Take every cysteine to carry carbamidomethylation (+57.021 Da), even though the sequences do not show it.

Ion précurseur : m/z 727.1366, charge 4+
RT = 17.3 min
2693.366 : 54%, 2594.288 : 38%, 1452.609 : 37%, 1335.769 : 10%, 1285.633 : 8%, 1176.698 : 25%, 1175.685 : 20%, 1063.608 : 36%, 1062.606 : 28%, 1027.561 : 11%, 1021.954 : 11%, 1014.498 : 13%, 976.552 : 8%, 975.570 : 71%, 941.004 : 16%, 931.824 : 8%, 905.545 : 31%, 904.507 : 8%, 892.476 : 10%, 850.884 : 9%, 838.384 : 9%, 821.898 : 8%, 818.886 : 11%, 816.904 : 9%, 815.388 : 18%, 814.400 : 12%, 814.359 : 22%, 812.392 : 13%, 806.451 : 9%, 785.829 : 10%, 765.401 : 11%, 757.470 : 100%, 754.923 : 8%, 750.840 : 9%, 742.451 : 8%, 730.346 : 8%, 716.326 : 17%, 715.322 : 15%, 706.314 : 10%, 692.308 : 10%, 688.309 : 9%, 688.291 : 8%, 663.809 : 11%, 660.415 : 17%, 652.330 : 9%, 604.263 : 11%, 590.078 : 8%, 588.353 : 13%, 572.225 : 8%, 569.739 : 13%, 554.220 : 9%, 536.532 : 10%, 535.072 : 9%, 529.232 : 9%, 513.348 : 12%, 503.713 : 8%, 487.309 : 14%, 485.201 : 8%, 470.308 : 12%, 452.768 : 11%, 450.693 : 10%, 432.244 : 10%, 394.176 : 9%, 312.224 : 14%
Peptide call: LVVWDIHYPSSTSSSAISAFPFIKPR
ID confidence: fairly high
Modifications: none
Formula: C137H205N33O37
Error: -0.0 ppm
Share of listed intensity explained: 44%
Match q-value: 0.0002
Order taken from the database: L1-V2, W4-H7, Y8-A16, I23-R26
Annotation: b3 = 312.22, b7++ = 432.24, y7++ = 452.77, y4 = 513.35, y10++ = 588.35, y5 = 660.42, y6 = 757.47, y8 = 975.57, y9 = 1062.61, y9 isotope = 1063.61, y10 = 1175.69, y10 isotope = 1176.70, y23 = 2594.29, y24 = 2693.37

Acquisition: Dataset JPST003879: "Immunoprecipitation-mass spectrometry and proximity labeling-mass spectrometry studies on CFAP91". The sample was sourced from Mus musculus. Experimental condition: method: nanoLC-MS/MS, timsTOF Pro. The peptides come from proteins digested with trypsin.